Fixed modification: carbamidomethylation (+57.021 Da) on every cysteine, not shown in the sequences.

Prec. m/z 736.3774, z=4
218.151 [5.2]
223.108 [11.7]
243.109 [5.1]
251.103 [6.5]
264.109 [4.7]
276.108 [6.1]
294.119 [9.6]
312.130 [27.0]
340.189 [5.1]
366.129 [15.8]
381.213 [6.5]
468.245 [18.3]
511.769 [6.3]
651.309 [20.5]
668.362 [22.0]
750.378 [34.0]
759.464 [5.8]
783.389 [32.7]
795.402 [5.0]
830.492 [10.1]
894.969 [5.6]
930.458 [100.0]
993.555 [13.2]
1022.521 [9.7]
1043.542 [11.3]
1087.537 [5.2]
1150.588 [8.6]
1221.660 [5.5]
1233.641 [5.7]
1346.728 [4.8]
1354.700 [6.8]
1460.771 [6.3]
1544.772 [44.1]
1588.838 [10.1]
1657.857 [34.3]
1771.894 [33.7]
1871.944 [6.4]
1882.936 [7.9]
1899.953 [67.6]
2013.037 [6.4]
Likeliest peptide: SSHPIEVPVSRPEEINQIFDSISYAK
Match confidence: secure, 99%
Other contenders: -
Modifications: none; Elemental formula: C131H204N34O43; Theoretical neutral mass: 2941.4822 Da; Bonds covered: 13 of 25; Precursor neutral mass: 2941.480 Da; Residues whose order the peaks leave open: S1-H3, P4-E6, P8-E14, S21-I22, A25-K26
Ion assignments: y(2) = 218.151, y(3) = 381.213, y(4) = 468.245, y(6) = 668.362, y(7) = 783.389, y(8) = 930.458, y(9) = 1043.542, b(3) = 312.130, b(6) = 651.309, b(7) = 750.378, b(14) = 1544.772, b(15) = 1657.857, b(16) = 1771.894, b(17) = 1899.953, b(18) = 2013.037, b(3)-H2O = 294.119, b(17)-NH3 = 1882.936, SY-CO internal = 223.108, NQ internal = 243.109, SY internal = 251.103, PIE internal = 340.189

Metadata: Species: Verticillium dahliae JR2. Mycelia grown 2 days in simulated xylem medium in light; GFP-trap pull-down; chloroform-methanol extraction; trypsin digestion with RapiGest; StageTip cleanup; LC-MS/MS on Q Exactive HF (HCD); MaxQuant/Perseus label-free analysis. Recorded for this sample: strain: JR2; material: mycelium; medium: simulated xylem medium; time: 2 days; extract: GFP pull-down eluate. Cleavage enzyme: trypsin. For these measurements the instrument was Q Exactive HF. These are deconvoluted peaks, so an ion of higher charge, the precursor included, can appear at its 1+ m/z.